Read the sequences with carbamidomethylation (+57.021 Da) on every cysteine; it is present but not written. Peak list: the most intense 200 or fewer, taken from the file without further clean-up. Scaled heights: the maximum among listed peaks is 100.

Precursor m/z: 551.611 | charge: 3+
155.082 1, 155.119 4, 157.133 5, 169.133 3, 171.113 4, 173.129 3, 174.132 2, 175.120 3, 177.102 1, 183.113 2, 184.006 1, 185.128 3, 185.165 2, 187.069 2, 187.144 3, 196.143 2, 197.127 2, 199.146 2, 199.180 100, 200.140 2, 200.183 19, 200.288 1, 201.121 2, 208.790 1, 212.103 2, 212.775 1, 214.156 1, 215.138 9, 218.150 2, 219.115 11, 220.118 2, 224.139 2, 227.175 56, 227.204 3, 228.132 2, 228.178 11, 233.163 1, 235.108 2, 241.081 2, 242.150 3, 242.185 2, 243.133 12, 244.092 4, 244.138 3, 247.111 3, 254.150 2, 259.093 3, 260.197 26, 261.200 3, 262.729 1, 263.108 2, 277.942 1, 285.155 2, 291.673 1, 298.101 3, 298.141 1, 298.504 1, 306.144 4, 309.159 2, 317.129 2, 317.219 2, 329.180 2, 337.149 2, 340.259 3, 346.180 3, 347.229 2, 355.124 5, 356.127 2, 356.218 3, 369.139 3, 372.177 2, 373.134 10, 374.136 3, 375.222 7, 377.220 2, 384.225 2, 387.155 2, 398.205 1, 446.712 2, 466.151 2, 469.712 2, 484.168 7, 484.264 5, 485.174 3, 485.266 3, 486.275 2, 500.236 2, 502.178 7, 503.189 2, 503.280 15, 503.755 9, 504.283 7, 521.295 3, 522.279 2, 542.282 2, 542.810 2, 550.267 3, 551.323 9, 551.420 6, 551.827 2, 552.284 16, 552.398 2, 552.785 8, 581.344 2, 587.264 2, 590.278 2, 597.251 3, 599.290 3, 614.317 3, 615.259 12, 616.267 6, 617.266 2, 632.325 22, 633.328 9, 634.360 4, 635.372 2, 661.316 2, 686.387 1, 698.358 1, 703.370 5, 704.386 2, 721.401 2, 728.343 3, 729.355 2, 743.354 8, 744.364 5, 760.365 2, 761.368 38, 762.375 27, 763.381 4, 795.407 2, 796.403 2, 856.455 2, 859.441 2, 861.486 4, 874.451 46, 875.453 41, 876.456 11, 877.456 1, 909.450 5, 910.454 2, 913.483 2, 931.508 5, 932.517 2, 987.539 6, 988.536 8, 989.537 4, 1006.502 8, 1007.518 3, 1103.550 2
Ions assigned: 175.120 [y1]; 484.264 [y4]; 599.290 [y5]; 698.358 [y6]; 795.407 [y7]; 398.205 [y7++]; 909.450 [y9]; 1006.502 [y10]; 503.755 [y10++]; 1103.550 [y11]; 247.111 [b2]; 346.180 [b3]; 446.712 [y9-NH3++]; 183.113 [b2-CH4SO]; 219.115 [a2]; 220.118 [a2 13C]; 485.266 [y4 13C]; 910.454 [y9 13C]
Sequences that fit:
1. M[Oxidation]VVGFPPGGPVDTHAR	90%
PTMs: oxidation on M1
Molecular formula: C73H113N21O21S
Calculated mass: 1651.8141 Da
Intensity explained: 8%
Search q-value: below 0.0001
Protein's organism: Cupriavidus metallidurans
Probable co-eluting peptide: LLIEEGADIK (2+), giving 227.175 [b2]; 260.197 [y2]; 340.259 [b3]; 375.222 [y3]; 503.280 [y5]; 632.325 [y6]; 761.368 [y7]; 874.451 [y8]; 987.539 [y9]

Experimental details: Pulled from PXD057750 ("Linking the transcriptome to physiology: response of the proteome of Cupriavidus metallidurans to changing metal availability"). Species: Cupriavidus metallidurans CH34. Sample details: medium: Tris-buffered mineral salt medium with sodium gluconate. Cleaved with trypsin. Peptides were fragmented with HCD and the spectra were recorded on Orbitrap Exploris 480.